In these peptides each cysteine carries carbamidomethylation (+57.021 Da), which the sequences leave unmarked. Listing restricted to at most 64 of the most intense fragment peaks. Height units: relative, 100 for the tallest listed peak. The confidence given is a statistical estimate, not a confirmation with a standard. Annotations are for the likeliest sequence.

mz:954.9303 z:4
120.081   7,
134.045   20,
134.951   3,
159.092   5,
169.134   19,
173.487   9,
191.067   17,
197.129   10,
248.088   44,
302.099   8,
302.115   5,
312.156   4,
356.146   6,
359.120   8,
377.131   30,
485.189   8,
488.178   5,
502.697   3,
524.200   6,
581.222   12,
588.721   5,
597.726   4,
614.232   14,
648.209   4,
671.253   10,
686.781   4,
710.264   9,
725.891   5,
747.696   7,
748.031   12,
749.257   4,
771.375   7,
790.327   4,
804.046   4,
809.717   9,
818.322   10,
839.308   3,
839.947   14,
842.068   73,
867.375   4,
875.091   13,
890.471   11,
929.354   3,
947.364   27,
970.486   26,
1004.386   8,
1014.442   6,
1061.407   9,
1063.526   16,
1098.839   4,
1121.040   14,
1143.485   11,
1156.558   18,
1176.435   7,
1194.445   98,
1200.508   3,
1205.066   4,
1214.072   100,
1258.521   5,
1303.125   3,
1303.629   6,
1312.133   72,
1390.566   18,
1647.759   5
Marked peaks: 120.081 -> immonium F; 134.045 -> y1; 159.092 -> immonium W; 169.134 -> PV-CO internal; 191.067 -> y2; 197.129 -> PV internal; 248.088 -> y3; 302.099 -> DAD internal; 302.115 -> WD internal; 312.156 -> DPV internal; 356.146 -> PEE internal; 359.120 -> y4-H2O; 377.131 -> y4; 485.189 -> PEEE internal; 488.178 -> WDAD internal; 524.200 -> y5; 581.222 -> y6; 614.232 -> PEEEE internal; 671.253 -> PEEEEG internal; 710.264 -> y7; 725.891 -> b13++; 839.308 -> y8; 839.947 -> b15++; 890.471 -> b16++; 970.486 -> b17++; 1063.526 -> b18++; 1121.040 -> b19++; 1156.558 -> b20++; 1176.435 -> y11-H2O; 1194.445 -> y11; 1205.066 -> b21-H2O++; 1214.072 -> b21++; 1303.125 -> b23-H2O++; 1303.629 -> b23-NH3++; 1312.133 -> b23++; 1390.566 -> y13
Potential peptides:
#1 APPPVFYNKPPEIDITCWDADPVPEEEEGFEGGD | 0.99
Precursor mass error: +2.5 ppm; Cleavages seen: 17 of 33; Source protein: Drebrin (DBN1, Q16643); Protein's organism: Homo sapiens; Observed mass: 3815.692 Da

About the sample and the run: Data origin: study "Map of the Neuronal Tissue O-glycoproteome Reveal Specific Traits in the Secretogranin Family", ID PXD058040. Organism: Homo sapiens. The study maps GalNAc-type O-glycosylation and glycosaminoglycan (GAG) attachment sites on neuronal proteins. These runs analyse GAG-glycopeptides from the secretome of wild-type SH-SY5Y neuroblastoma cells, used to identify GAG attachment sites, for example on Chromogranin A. Experimental condition: strain: SH-SY5Y; material: conditioned culture medium (secretome); genotype: wild type; medium: serum-free RPMI. The protease here was trypsin. Recorded with HCD fragmentation (instrument: Orbitrap Fusion).